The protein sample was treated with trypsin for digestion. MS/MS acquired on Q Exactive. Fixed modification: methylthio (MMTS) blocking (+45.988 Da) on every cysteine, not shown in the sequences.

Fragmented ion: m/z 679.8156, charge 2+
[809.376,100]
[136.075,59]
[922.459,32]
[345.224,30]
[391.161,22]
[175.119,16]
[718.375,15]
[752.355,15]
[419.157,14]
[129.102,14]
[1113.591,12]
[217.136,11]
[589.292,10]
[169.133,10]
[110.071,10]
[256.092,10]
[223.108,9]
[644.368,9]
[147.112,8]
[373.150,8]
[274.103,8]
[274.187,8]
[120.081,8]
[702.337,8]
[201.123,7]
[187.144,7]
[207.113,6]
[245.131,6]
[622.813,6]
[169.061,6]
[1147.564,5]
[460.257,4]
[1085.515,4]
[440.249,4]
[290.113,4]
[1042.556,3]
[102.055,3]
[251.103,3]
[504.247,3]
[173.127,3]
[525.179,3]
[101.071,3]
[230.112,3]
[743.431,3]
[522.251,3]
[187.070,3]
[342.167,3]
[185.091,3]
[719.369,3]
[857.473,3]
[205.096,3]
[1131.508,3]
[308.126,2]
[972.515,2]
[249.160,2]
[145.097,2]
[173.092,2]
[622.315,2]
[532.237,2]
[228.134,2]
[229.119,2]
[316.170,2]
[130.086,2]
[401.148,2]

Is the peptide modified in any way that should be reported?
No, none to report.

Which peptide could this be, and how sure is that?
EGSYLGYEDGIR
Estimated confidence: confident

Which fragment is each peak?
{"102.06": "a1+", "136.08": "Y immonium", "169.06": "b2-H2O+", "175.12": "y1+", "187.07": "b2+", "223.11": "int SY-CO", "251.10": "int SY", "256.09": "b3-H2O+", "274.10": "b3+", "290.11": "int GSY-H2O", "308.13": "int GSY", "345.22": "y3+", "419.16": "b4-H2O+", "532.24": "b5-H2O+", "589.29": "y5+", "752.36": "y6+", "809.38": "y7+", "922.46": "y8+", "1085.52": "y9+"}

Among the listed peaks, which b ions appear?
b2 and b3.